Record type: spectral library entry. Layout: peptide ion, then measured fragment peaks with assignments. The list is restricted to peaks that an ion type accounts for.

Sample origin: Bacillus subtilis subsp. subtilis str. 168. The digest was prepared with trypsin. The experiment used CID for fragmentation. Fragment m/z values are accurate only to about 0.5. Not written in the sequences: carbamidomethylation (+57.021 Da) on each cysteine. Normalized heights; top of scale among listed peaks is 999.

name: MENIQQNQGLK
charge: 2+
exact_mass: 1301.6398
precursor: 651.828
mass_to_charge: [233.1, 261.1, 317.2, 375.1, 376.2, 445.3, 460.3, 471.3, 488.2, 489.3, 521.9, 559.3, 560.5, 586.7, 599.2, 600.4, 616.3, 617.3, 643.0, 670.5, 687.4, 688.5, 744.4, 745.3, 798.5, 815.5, 816.5, 841.4, 858.5, 928.5, 929.7, 969.5, 986.5, 1042.6, 1043.7, 1156.7, 1157.6]
intensity: [57, 119, 122, 300, 89, 100, 293, 65, 306, 69, 253, 367, 55, 108, 205, 62, 263, 72, 557, 97, 595, 121, 111, 37, 179, 999, 142, 56, 59, 269, 40, 71, 54, 413, 132, 124, 45]
ion: ["a2", "b2", "y3", "b3", "b3 isotope", "y4", "a4", "b4-NH3", "b4", "b4 isotope", "y9++", "y5", "y5 isotope", "y10++", "b5-NH3", "b5-NH3 isotope", "b5", "b5 isotope", "parent-H2O++", "y6-NH3", "y6", "y6 isotope", "b6", "b6 isotope", "y7-NH3", "y7", "y7 isotope", "b7-NH3", "b7", "y8", "y8 isotope", "b8-NH3", "b8", "y9", "y9 isotope", "b10", "b10 isotope"]
Reliability: very strong, 99%

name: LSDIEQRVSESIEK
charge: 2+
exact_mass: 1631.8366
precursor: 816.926
mass_to_charge: [276.1, 316.1, 476.3, 538.3, 540.4, 605.4, 623.1, 659.5, 692.4, 693.5, 717.1, 760.4, 808.2, 842.5, 941.5, 947.6, 1028.7, 1058.6, 1075.6, 1076.6, 1157.6, 1158.7, 1204.6, 1226.7, 1244.7, 1245.7, 1339.8, 1357.8, 1358.7, 1468.7, 1486.9, 1487.9]
intensity: [115, 91, 396, 125, 75, 90, 175, 999, 209, 99, 298, 77, 630, 238, 343, 81, 163, 143, 288, 108, 767, 247, 198, 111, 340, 125, 160, 751, 241, 77, 657, 305]
ion: ["y2", "b3", "y4", "y9++", "b5-H2O", "y5", "b11++", "y11++", "y6", "y6 isotope", "y12++", "y13++", "parent-H2O++", "b7", "b8", "y8", "b9", "y9-NH3", "y9", "y9 isotope", "b10", "b10 isotope", "y10", "b11-H2O", "b11", "b11 isotope", "b12-H2O", "b12", "b12 isotope", "b13-H2O", "b13", "b13 isotope"]
Reliability: very strong, 99%

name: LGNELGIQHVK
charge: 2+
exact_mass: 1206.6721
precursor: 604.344
mass_to_charge: [285.3, 383.2, 397.2, 398.2, 414.2, 510.4, 511.4, 519.5, 527.2, 548.1, 567.4, 595.5, 624.5, 680.4, 681.4, 682.4, 794.4, 795.5, 808.5, 962.5, 1061.7, 1062.6]
intensity: [53, 107, 150, 50, 132, 103, 226, 176, 102, 289, 65, 999, 61, 80, 959, 304, 424, 157, 53, 122, 193, 63]
ion: ["b3", "y3", "b4-NH3", "b4-NH3 isotope", "b4", "y9-H2O++ or b5-NH3", "y4", "y9++", "b5", "y10++", "b6-NH3", "parent-H2O++", "y5", "b7-NH3", "y6", "y6 isotope", "y7", "y7 isotope", "b8-NH3", "b9", "b10", "b10 isotope"]
Reliability: very strong, 99%

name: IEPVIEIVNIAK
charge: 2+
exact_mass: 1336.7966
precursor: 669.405
mass_to_charge: [243.1, 331.3, 445.3, 544.3, 548.4, 552.3, 657.6, 660.4, 786.6, 893.6, 899.6, 1095.7]
intensity: [52, 29, 75, 32, 999, 47, 87, 398, 80, 57, 89, 304]
ion: ["b2", "y3", "y4", "y5", "y10++", "b5", "y6", "parent-H2O++", "y7", "b8", "y8", "y10"]
Reliability: very strong, 99%

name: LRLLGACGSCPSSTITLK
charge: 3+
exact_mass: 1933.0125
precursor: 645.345
mass_to_charge: [496.5, 503.8, 536.1, 545.0, 624.6, 625.6, 749.4, 784.6, 787.6, 846.6, 847.6, 928.6, 1006.6, 1088.7]
intensity: [97, 192, 222, 275, 185, 68, 72, 92, 65, 999, 210, 113, 73, 109]
ion: ["b4", "y9++", "b10-H2O++", "b10++", "b6", "b6 isotope", "y7", "b7", "b15++", "y8", "y8 isotope", "b9", "y9", "b10"]
Reliability: very strong, 99%